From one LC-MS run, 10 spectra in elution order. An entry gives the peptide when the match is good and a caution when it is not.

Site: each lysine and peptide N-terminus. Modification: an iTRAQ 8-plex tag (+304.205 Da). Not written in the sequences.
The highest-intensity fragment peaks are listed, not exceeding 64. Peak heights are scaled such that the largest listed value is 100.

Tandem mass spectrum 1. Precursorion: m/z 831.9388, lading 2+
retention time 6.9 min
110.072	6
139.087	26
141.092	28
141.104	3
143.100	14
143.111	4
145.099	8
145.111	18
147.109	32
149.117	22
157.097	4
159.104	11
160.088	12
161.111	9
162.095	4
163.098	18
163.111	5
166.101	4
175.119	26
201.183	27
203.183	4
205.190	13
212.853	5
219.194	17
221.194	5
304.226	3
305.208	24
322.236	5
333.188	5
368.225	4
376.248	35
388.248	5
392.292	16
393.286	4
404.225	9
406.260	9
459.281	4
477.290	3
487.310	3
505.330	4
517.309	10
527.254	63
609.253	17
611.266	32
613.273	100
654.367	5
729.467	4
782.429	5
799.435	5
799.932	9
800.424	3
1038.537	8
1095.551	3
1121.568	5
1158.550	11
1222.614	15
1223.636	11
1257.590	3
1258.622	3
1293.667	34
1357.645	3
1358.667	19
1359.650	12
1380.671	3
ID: ATM(ox)QQQHLASAR picked at isotope +1 (prob. 0.90)
Modifications: oxidation on M3 | Bond coverage: 9 of 11
Ion assignments:
mz,ion
376.25,b1
175.12,y1
517.31,y5
799.93,precursor-CH4SO++ 13C
404.23,y4
1038.54,y9
110.07,imm H
799.44,precursor-CH4SO++
333.19,y3
782.43,y7
654.37,y6
459.28,b2-H2O
477.29,b2

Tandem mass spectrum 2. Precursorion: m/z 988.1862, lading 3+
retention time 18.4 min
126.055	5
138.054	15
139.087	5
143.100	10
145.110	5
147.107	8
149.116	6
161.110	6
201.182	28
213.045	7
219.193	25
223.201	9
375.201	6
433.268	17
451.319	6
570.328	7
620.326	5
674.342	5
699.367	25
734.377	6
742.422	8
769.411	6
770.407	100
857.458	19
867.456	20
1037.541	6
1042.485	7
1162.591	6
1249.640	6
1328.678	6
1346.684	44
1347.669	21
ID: QHEAPPPTINNLPPDKN(deam)GTNQA (prob. 0.70) or QHEAPPPTINNLPPDKNGTN(deam)QA (prob. 0.10)
Localization is not certain.
Ion assignments for the leading candidate:
mz,ion
770.41,b4
1346.68,y10
699.37,b3
867.46,b5
857.46,b13++
433.27,b1
570.33,b2
1037.54,y7
1162.59,b8
1249.64,y9
1328.68,y10-H2O

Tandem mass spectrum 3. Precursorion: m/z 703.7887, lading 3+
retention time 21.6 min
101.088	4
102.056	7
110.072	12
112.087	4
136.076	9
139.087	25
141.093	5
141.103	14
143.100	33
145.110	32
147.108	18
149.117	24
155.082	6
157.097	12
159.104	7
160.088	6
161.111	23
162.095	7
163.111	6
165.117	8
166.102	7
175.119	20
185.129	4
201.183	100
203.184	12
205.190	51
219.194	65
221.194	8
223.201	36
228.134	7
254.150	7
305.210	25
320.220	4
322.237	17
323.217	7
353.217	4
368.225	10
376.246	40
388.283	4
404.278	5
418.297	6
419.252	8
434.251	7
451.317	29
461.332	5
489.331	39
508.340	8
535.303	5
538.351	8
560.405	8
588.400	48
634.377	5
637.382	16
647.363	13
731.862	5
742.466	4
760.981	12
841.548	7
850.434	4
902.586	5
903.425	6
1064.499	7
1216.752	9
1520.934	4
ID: ALVPGVVVKGEK picked at isotope +1 (prob. 0.99)
Modifications: only the fixed ones | Bond coverage: 7 of 11
Ion assignments:
mz,ion
588.40,b3
376.25,b1
489.33,b2
451.32,y1
305.21,intact tag
637.38,y3
760.98,y9++
560.41,a3
254.15,int(VPG)
102.06,imm E
841.55,b6
461.33,a2
353.22,int(VPGV)
742.47,b5
1520.93,y9

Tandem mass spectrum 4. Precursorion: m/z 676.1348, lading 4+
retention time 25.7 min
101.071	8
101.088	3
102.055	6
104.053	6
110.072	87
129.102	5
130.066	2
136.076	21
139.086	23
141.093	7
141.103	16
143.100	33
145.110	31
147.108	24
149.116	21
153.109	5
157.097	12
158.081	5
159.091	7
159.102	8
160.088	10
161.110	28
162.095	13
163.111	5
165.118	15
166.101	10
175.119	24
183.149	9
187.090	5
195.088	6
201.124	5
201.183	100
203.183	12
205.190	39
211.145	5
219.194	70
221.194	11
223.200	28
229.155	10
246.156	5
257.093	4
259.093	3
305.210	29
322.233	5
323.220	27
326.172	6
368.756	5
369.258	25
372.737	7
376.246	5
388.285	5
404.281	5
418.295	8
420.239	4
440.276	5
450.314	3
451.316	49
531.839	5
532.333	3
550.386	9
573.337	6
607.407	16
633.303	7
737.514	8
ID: KPIDYSLLDDMGHGVK picked at isotope +1 (prob. 0.75)
Ion assignments:
mz,ion
110.07,imm H
451.32,y1
305.21,intact tag
369.26,b1++
136.08,imm Y
607.41,y3
550.39,y2
737.51,b1
372.74,y4++
326.17,int(PID)
104.05,imm M
531.84,b4++

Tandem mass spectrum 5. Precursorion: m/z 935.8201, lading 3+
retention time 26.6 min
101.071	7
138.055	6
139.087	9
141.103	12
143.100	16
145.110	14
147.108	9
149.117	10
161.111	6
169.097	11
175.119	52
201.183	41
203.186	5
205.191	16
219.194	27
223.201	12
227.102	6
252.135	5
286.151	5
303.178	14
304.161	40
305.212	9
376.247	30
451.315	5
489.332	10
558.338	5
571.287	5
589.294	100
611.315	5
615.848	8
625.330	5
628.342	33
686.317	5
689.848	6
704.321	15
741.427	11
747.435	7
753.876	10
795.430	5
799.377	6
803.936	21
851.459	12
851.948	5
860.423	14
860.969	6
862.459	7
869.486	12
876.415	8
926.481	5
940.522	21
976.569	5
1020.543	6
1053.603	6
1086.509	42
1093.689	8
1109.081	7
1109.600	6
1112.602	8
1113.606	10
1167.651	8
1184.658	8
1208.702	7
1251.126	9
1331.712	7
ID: EREMVATQEQMNLAQLPVEQR picked at isotope +1 (prob. 0.99)
Modifications: only the fixed ones | Bond coverage: 12 of 20
Ion assignments:
mz,ion
175.12,y1
628.34,y5
940.52,y8
303.18,y2
869.49,y7
741.43,y6
753.88,b10++
305.21,intact tag
876.42,b12++
1167.65,y10
101.07,imm Q
1020.54,b6
1053.60,y9
689.85,b9++
625.33,b8++
286.15,y2-NH3
611.32,y5-NH3

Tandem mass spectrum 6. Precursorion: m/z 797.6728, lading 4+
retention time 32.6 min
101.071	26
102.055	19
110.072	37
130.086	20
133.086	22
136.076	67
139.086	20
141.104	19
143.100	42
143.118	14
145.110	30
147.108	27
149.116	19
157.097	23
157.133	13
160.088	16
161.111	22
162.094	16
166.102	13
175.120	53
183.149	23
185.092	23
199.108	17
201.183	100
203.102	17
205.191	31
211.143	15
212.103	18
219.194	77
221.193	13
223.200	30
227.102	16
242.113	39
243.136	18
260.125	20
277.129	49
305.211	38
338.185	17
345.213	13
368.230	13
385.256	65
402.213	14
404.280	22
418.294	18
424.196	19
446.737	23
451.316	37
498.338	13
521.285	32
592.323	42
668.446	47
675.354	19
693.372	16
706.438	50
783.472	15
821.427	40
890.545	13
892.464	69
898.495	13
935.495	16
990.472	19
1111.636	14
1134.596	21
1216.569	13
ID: SEATQALELSEDDYKDDGLIPLR picked at isotope +1 (prob. 0.99)
Modifications: only the fixed ones | Bond coverage: 12 of 22
Ion assignments:
mz,ion
892.46,b6
136.08,imm Y
385.26,y3
175.12,y1
668.45,y6
592.32,b3
821.43,b5
305.21,intact tag
521.29,b2
101.07,imm Q
1134.60,b8
675.35,b4-H2O
102.06,imm E
693.37,b4
783.47,y7
368.23,y3-NH3
898.50,y8
498.34,y4

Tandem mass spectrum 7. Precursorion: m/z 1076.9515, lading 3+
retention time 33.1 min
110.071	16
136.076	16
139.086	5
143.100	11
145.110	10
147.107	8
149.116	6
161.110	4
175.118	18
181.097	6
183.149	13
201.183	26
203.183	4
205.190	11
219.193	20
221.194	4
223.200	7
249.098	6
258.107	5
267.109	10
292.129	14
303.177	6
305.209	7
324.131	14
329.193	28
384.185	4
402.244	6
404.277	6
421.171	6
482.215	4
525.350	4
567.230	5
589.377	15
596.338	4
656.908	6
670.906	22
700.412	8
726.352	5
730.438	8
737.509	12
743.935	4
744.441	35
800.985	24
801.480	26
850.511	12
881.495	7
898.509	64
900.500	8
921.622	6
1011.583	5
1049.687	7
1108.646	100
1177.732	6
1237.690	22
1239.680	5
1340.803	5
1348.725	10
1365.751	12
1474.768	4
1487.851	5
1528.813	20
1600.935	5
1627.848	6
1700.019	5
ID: KLAQQYFLVYQEPIPTGQLVQR picked at isotope +1 (prob. 0.99)
Modifications: only the fixed ones | Bond coverage: 17 of 21
Ion assignments:
mz,ion
1108.65,y10
898.51,y8
744.44,b7++
801.48,b8++ 13C
800.99,b8++
670.91,b6++
1237.69,y11
1528.81,y13
175.12,y1
136.08,imm Y
589.38,b5++
292.13,int(QY)
737.51,b1
850.51,b9++
1365.75,y12
1348.73,y12-NH3
700.41,y6
881.50,y8-NH3
305.21,intact tag
1049.69,b4
921.62,b3
1177.73,b5
303.18,y2
402.24,y3
421.17,int(YQE)
258.11,int(QE)
1011.58,y9
1700.02,b9
1600.94,b8
1340.80,b6
596.34,int(PTGQLV)
525.35,b4++
384.19,int(PTGQ)

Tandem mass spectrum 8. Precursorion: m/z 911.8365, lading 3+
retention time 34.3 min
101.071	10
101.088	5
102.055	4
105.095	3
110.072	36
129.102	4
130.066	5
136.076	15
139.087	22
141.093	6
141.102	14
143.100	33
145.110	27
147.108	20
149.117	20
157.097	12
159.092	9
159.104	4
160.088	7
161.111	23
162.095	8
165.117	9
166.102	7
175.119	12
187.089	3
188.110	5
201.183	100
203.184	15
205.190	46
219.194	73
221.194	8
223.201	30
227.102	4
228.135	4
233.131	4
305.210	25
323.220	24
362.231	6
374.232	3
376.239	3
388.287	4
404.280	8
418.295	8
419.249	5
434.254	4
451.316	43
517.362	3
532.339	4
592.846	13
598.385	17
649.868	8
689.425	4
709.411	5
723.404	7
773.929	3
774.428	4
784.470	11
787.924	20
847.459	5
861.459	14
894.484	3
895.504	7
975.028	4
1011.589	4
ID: GKFQDNFEFVQWFK picked at isotope +1 (prob. 0.99)
Modifications: only the fixed ones | Bond coverage: 9 of 13
Ion assignments:
mz,ion
451.32,y1
305.21,intact tag
787.92,b8++
598.39,y2
861.46,b9++
592.85,b5++
784.47,y3
101.07,imm Q
159.09,imm W
649.87,b6++
723.40,b7++
895.50,y4-NH3
362.23,b1
975.03,b11++
102.06,imm E
1011.59,y5

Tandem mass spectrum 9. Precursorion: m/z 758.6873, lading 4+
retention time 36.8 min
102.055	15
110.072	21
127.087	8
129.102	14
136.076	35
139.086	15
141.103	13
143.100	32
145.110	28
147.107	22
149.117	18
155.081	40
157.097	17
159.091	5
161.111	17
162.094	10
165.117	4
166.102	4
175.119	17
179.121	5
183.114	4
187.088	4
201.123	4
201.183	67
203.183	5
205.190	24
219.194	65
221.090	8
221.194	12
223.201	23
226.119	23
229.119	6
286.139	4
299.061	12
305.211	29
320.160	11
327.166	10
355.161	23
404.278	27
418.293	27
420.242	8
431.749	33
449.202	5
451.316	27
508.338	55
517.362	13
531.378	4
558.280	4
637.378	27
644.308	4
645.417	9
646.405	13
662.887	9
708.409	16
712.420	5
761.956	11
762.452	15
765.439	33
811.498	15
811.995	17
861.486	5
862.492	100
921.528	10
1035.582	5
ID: LLDMKDVVVYGVEVPGAEGK picked at isotope +1 (prob. 0.99)
Modifications: only the fixed ones | Bond coverage: 15 of 19
Ion assignments:
mz,ion
862.49,y6
508.34,y2
136.08,imm Y
765.44,y5
431.75,y6++
305.21,intact tag
637.38,y3
451.32,y1
418.29,b1
355.16,int(PGAE)
226.12,int(PGA)
812.00,b9++ 13C
708.41,y4
811.50,b9++
762.45,b8++ 13C
102.06,imm E
646.41,b3
761.96,b8++
320.16,int(VYG)
921.53,b11++
662.89,b6++
1035.58,b13++
449.20,int(YGVE)
712.42,b7++
531.38,b2
286.14,int(GVE)

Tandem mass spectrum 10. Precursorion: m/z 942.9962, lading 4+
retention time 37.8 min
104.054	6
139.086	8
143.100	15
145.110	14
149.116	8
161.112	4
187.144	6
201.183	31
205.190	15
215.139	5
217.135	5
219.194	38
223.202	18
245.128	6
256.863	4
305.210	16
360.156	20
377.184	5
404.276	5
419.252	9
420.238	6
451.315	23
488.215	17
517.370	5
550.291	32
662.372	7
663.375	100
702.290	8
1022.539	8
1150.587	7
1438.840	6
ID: NMIPFDQMTIEDLNDTFPETKLDK picked at isotope +1 (prob. 0.80) or NMIPFDQMTIEDLN(deam)DTFPETKLDK (prob. 0.05)
The 1 Da shift has two readings: isotope or deamidation.
Ion assignments for the leading candidate:
mz,ion
663.38,b3
550.29,b2
451.32,y1
360.16,int(PFD)
305.21,intact tag
419.25,b1
1150.59,b7
245.13,int(MI)
187.14,int(TI-CO)
104.05,imm M
215.14,int(TI)
217.14,int(MI-CO)

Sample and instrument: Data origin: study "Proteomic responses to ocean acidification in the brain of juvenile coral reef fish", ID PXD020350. The material is from Acanthochromis polyacanthus. Sample details: material: whole brain; time: juvenile, 5 weeks old; extract: protein, tryptic peptides, SCX fractionated; mixed channels: control and elevated CO2 (short-term, long-term, inter-generational) for sensitive and tolerant parental phenotypes. The proteins had been digested by trypsin. These spectra were measured on Q Exactive HF.